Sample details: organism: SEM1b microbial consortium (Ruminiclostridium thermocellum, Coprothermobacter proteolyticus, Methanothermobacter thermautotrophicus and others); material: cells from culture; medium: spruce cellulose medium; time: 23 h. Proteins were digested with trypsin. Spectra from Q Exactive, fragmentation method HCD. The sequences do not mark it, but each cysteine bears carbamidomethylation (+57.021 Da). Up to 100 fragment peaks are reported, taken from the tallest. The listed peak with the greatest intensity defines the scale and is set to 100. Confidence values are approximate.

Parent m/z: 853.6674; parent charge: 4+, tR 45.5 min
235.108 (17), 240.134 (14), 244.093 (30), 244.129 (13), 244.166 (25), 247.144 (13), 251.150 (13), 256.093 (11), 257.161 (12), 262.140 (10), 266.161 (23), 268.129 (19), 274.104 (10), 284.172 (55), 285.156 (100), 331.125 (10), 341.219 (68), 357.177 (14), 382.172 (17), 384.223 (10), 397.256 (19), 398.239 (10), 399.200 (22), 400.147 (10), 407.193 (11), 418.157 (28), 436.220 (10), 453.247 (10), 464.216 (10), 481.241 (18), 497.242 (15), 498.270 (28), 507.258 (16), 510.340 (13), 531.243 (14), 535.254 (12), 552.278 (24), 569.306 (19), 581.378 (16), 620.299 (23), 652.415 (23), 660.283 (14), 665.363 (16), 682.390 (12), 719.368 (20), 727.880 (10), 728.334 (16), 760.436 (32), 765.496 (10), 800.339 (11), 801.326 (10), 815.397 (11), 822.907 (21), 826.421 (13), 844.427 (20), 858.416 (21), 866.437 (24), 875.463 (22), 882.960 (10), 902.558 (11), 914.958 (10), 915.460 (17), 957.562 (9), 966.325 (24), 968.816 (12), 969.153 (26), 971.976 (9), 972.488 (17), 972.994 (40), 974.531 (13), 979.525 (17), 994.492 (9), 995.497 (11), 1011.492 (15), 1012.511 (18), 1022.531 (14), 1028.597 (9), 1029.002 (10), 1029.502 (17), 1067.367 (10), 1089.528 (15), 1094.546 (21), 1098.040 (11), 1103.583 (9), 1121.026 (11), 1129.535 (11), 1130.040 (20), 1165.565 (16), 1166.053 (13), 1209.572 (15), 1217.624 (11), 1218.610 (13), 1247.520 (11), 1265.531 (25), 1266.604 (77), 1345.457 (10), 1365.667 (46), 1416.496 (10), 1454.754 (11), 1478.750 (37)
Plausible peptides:
- NGINVALGTDGAASNNNLNM[Oxidation]FEEM[Oxidation]HLAALIHK, 99%
Modified residues: oxidation on M20 and oxidation on M24; Formula: C144H231N43O49S2; Calculated mass: 3410.6347 Da; Organism: Acetivibrio thermocellus
Ions assigned: 284.172 is y2, 397.256 is y3, 510.340 is y4, 581.378 is y5, 652.415 is y6, 765.496 is y7, 902.558 is y8, 1454.754 is y12, 727.880 is y12(2+), 858.416 is y14(2+), 914.958 is y15(2+), 971.976 is y16(2+), 1029.002 is y17(2+), 1129.535 is y19(2+), 285.156 is b3, 399.200 is b4, 498.270 is b5, 569.306 is b6, 682.390 is b7, 1012.511 is b11, 266.161 is y2-18, 719.368 is y12-17(2+), 826.421 is y14-64(2+), 882.960 is y15-64(2+), 1121.026 is y19-17(2+), 268.129 is b3-17, 382.172 is b4-17, 481.241 is b5-17, 552.278 is b6-17, 665.363 is b7-17, 994.492 is b11-18, 257.161 is a3, 244.093 is internal-DGA, 256.093 is internal-GTD-18, 274.104 is internal-GTD, 331.125 is internal-GTDG, 341.219 is internal-VALG, 384.223 is internal-GINV, 398.239 is internal-INVA, 915.460 is y15(2+) M+1, 995.497 is b11-18 M+1, 1029.502 is y17(2+) M+1, 1130.040 is y19(2+) M+1